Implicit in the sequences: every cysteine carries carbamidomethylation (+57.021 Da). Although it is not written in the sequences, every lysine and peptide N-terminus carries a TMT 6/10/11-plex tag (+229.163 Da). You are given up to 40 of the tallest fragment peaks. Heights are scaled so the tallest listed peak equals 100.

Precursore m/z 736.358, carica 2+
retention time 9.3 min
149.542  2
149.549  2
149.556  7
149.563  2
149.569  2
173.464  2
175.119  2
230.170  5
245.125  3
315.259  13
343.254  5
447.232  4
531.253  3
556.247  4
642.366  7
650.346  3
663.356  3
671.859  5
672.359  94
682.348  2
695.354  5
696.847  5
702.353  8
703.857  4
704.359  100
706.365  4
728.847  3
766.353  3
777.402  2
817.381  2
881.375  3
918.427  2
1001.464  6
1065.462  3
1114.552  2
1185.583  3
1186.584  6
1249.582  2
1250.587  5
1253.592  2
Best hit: IM[Oxidation]TDAM[Oxidation]TGQSR
Estimated probability: 0.90
Other contenders: none close
Modified residues: oxidation on M2 and oxidation on M6
Molecular formula: C55[13C]4H103N16[15N]O22S2
Theoretical neutral mass: 1470.7010 Da
Share of listed intensity explained: 50%
Backbone bonds with an ion: 6 of 10
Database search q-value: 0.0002
Organism: Chaetomium thermophilum
Observed mass: 1470.701 Da
Order not shown by the fragments: M2-T3, M6-T7, G8-S10
Peak annotations:
m/z 175.119: y1
m/z 447.232: y4
m/z 766.353: y7
m/z 881.375: y8
m/z 343.254: b1
m/z 706.365: b4
m/z 777.402: b5
m/z 245.125: y2-NH3
m/z 531.253: y5-NH3
m/z 702.353: y7-CH4SO
m/z 817.381: y8-CH4SO
m/z 918.427: y9-CH4SO
m/z 1065.462: y10-CH4SO
m/z 642.366: b4-CH4SO
m/z 315.259: a1
m/z 704.359: precursor-CH4SO^2
m/z 230.170: whole tag

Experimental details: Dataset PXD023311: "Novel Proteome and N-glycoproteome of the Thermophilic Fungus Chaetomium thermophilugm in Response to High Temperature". The biological source of the sample is Thermochaetoides thermophila. Sample conditions: strain: CGMCC 3.17990; material: mycelium; medium: CCM medium; time: 3 days growth; temperature: 30, 50 and 55 °C mixed in one TMT set; fraction: 15. Digestion of the proteins employed trypsin. Fragmentation: HCD; instrument: Q Exactive Plus.